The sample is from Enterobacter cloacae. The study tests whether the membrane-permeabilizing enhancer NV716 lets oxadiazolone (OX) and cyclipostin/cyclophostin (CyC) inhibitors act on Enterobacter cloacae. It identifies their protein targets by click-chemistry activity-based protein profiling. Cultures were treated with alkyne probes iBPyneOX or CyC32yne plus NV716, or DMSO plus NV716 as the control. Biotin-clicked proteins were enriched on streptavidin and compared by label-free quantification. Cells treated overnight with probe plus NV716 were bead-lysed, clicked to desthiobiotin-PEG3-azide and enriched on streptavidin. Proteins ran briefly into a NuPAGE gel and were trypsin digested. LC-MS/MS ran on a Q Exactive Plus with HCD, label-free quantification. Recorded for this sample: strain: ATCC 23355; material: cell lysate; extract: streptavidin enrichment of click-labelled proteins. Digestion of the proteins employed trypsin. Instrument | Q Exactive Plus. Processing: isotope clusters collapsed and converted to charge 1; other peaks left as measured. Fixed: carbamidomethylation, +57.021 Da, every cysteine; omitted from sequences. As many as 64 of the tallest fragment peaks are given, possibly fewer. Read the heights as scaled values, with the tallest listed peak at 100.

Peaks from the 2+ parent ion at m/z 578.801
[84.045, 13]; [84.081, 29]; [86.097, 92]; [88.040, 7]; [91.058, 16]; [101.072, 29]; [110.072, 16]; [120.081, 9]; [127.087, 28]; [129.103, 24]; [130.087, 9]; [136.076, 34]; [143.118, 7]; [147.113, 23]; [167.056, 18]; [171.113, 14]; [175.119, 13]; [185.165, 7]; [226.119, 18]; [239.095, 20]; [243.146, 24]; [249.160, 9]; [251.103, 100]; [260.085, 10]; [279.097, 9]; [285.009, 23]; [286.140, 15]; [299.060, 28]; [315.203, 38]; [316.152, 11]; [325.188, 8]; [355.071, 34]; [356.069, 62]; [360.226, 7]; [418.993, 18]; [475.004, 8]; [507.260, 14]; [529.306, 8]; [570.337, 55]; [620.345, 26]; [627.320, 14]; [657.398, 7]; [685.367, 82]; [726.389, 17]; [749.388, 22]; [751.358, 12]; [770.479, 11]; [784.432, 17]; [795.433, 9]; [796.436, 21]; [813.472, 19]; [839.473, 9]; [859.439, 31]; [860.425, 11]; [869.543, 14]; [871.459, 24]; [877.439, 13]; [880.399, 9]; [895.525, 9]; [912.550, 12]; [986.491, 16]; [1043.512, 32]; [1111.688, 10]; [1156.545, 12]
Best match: LGDSVDGQRPL, high
Chemical formula: C48H81N15O18
Share of listed intensity explained: 29%
From protein: Thymidine phosphorylase (deoA, A0A156Q694)
Precursor neutral mass: 1155.587 Da
Peptide ends: one end was not made by the enzyme
Peak assignments:
84.045	imm(Q-NH3)
86.097	imm(L/I)
88.040	imm(D)
101.072	imm(Q)
143.118	a2
171.113	b2
286.140	b3
570.337	y5
685.367	y6
784.432	y7
871.459	y8
986.491	y9
1043.512	y10